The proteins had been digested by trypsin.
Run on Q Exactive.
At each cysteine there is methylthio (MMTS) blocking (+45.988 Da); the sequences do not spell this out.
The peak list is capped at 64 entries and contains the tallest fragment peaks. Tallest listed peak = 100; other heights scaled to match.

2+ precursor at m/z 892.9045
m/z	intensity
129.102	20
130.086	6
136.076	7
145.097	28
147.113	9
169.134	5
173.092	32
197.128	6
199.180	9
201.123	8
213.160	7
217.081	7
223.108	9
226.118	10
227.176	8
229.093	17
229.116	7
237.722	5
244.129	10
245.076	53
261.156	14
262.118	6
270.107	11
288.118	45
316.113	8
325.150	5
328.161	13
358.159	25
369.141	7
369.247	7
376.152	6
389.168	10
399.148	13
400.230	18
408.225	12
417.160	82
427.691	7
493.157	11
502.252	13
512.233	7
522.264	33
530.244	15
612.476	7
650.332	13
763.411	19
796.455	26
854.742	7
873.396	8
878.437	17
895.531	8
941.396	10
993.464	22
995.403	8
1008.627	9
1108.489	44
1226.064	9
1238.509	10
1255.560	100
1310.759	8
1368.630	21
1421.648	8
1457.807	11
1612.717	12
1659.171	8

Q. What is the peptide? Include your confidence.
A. TADEIFDDDLQNFNK [99%]

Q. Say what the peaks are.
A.
129.102: y1-18
130.086: y1-17
145.097: a2
147.113: y1
173.092: b2
201.123: int(DL-28)
217.081: int(DE-28)
229.116: int(DL)
244.129: y2-17
245.076: int(DE)
261.156: y2
262.118: int(NF)
270.107: b3-18
288.118: b3
316.113: int(ADE)
358.159: int(DEI)
389.168: a4
399.148: b4-18
408.225: y3
417.160: b4
493.157: int(FDDD)
502.252: a5
512.233: b5-18
522.264: y4
530.244: b5
650.332: y5
763.411: y6
878.437: y7
993.464: y8
1108.489: y9
1255.560: y10
1368.630: y11
1612.717: y13

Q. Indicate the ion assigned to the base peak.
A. The peak at m/z 1255.560 comes from y10, that is, the last 10 residues (FDDDLQNFNK), charge 1+.

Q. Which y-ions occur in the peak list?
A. y1, y2, y3, y4, y5, y6, y7, y8, y9, y10, y11 and y13.

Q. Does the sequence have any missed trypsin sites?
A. No site was missed.